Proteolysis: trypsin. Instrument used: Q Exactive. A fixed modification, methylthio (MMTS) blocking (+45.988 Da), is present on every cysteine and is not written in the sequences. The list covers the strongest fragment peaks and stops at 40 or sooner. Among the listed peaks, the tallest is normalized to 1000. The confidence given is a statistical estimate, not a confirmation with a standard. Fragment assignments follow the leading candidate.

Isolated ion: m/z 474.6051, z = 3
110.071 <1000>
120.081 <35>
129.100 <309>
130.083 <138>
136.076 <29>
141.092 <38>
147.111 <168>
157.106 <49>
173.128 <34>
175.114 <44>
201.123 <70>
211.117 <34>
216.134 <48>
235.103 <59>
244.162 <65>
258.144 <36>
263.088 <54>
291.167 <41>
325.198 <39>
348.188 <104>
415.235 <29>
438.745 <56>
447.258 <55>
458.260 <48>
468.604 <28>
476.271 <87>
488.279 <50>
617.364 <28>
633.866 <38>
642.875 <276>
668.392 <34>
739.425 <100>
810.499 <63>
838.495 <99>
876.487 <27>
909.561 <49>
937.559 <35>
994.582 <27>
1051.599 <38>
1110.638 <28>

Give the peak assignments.
147.111 -> y(1) +K, 291.167 -> y(3) +GS, 348.188 -> y(4) +G, 447.258 -> y(5) +V, 617.364 -> y(7) +AV, 642.875 -> y(13)^2, 876.487 -> b(8), 438.745 -> b(8)^2, 488.279 -> b(9)^2 +V, 216.134 -> y(2)-18, 633.866 -> y(13)-18^2, 468.604 -> p-18^3, 325.198 -> int. PAR, 415.235 -> int. PFVA, 668.392 -> int. PARPFV, 110.071 -> immonium H, 120.081 -> immonium F

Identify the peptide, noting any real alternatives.
HPARPFVAVVGGSK (high)

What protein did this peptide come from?
Phosphoglycerate kinase (pgk, A8FN77), residues 188 to 201.

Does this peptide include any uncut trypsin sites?
It has none.